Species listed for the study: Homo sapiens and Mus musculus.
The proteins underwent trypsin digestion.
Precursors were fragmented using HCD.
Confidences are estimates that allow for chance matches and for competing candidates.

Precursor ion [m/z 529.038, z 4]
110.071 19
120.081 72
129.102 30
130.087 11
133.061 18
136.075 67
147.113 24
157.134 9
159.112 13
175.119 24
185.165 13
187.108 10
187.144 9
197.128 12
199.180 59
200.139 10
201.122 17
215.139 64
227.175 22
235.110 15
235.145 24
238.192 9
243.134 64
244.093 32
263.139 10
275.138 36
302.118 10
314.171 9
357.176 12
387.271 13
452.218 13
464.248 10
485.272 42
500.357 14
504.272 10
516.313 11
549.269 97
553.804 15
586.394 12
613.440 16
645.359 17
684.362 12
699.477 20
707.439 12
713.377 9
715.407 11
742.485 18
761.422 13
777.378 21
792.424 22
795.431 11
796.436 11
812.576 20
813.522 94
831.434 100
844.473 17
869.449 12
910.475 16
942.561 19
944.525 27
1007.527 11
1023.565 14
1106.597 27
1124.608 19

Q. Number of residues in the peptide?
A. It contains 19 residues.

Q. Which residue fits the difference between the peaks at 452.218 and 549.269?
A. The gap amounts to 97.051; the matching residue is proline (P) at residue mass 97.053.

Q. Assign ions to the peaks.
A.
mz,ion
110.071,immonium H
129.102,y1-H2O
130.087,y1-NH3
136.075,immonium Y
147.113,y1
235.145,a2
263.139,b2
275.138,y5++
302.118,internal PGM[Oxidation]
452.218,y4
485.272,y5-CH4SO
504.272,y18++++
549.269,y5
553.804,b10-H2O++
713.377,y7-CH4SO
777.378,y7
796.436,b7
910.475,b8
1007.527,y18++
1023.565,b9
1106.597,b10-H2O
1124.608,b10

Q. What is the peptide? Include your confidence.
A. VYSPHVLNLTLVDLPGM[Oxidation]TK
Reliability: very high, 99%